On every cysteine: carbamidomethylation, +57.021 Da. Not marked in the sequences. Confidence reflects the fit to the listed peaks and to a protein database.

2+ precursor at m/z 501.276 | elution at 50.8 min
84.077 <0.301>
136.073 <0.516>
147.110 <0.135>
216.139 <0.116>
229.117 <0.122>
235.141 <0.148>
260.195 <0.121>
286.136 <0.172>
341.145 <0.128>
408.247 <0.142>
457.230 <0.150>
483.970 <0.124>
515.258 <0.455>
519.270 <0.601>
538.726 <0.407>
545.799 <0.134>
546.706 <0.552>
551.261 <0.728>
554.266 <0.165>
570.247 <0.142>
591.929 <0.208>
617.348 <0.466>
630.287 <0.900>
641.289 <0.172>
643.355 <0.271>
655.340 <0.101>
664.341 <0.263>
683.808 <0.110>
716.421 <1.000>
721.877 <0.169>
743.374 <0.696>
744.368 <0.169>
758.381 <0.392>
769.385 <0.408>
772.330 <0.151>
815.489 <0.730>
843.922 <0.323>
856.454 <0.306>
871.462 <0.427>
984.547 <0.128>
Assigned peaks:
  147.110 y1
  260.195 y2
  286.136 b3
  408.247 y7^2
  457.230 internal VDIE
  617.348 y5
  716.421 y6
  815.489 y7
Best match: GEVVDIEIK
Estimated confidence: 0.98
Modified residues: none; Bond coverage: 5 of 8; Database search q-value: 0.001; Protein: Replication factor A large subunit (CPM_0413, A0A1N5T3C7); Taxon: Cuniculiplasma divulgatum; Observed mass: 1000.537 Da

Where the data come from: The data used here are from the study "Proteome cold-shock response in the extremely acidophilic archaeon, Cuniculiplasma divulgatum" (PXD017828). Sample organism: Cuniculiplasma divulgatum. The sample: strain: S5 (JCM 30642T); material: cells; medium: modified DSMZ medium 88. Proteins were subjected to digestion with trypsin.